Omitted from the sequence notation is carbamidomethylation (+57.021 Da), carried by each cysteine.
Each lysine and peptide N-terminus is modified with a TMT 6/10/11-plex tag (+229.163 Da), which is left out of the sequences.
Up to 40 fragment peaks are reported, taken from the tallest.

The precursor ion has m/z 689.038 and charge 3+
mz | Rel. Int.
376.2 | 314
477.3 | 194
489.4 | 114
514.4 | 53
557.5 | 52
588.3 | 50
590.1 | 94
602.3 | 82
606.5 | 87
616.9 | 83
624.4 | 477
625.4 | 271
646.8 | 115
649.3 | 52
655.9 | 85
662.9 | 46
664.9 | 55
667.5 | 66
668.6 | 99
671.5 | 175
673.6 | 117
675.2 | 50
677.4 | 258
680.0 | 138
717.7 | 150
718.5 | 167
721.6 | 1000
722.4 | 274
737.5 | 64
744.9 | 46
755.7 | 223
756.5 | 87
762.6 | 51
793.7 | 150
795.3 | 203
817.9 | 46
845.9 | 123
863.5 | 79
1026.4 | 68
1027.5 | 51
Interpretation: EYNNIYSTNIFTK 99%
Modifications: only the fixed ones
Formula: C89[13C]8H147N19[15N]2O28
Share of listed intensity explained: 47%
Bonds covered: 7 of 12
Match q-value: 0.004
Precursor neutral mass: 2064.092 Da
Assignments: 376.2 -> y1+ | 477.3 -> y2+ | 557.5 -> b7++ | 602.3 -> y8++ | 624.4 -> y3+ | 649.3 -> y9-H2O++ | 655.9 -> b9-H2O++ | 664.9 -> b9++ | 721.6 -> b10++ | 737.5 -> y4+ | 795.3 -> b11++ | 863.5 -> b5+ | 1026.4 -> b6+ | 1027.5 -> b6+ isotope

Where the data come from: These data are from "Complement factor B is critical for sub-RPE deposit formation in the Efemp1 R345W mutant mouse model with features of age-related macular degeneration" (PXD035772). The material is from Mus musculus. The digest was prepared with trypsin. MS2 spectra: CID, acquired on Orbitrap Fusion Lumos. The fragment scans are low resolution (about ±0.5 m/z).